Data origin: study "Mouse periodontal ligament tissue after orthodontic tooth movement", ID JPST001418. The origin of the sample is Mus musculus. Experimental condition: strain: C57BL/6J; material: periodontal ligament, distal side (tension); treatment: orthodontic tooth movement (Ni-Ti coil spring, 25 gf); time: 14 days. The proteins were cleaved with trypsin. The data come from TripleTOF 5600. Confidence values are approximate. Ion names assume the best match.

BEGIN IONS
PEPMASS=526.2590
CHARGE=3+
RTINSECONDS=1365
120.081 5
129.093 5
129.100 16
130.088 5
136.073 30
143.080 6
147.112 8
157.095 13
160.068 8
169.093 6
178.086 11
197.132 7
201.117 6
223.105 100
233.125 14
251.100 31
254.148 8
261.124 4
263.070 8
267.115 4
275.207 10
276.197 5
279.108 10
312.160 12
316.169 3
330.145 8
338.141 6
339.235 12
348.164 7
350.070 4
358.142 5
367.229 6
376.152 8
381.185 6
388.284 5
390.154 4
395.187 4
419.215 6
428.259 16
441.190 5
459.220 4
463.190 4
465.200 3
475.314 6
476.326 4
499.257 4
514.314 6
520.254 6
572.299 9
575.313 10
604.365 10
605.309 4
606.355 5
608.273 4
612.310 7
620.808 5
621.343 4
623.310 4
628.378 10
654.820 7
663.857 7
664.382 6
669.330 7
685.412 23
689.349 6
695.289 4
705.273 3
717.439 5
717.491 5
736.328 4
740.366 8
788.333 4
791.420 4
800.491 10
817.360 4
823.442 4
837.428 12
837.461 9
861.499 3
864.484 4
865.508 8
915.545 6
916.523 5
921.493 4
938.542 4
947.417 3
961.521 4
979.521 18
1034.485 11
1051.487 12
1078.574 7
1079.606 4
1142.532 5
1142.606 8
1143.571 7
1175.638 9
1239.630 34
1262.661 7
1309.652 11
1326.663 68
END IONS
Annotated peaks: a2 (223.105), y11 (1326.663), y10 (1239.630), b2 (251.100), y8 (979.521), y11-NH3 (1309.652), y7-CH4SO (800.491), y2 (275.207), y5 (604.365), internal PYD (376.152), y1 (147.112), y9-CH4SO (1078.574), y11-CH4SO (1262.661), y11-H2O^2 (654.820), b3 (338.141), parent-H2O^3 (520.254), y1-NH3 (130.088), y6 (717.439), y7 (864.484), y8-H2O (961.521)
Proposed peptide: SYSPYDM(ox)LESIKK (99%)
PTMs: oxidation on M7
Chemical formula: C70H109N15O24S
Calculated mass: 1575.7491 Da
Mass error: +3.9 ppm
Share of listed intensity explained: 39%
Bonds covered: 8 of 12
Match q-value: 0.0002
Source protein: Annexin A2 (Anxa2, P07356)
Position in protein: 234-246
Measured neutral mass: 1575.755 Da
Stretches of unproven order: S1-Y2, P4-Y5, E9-I11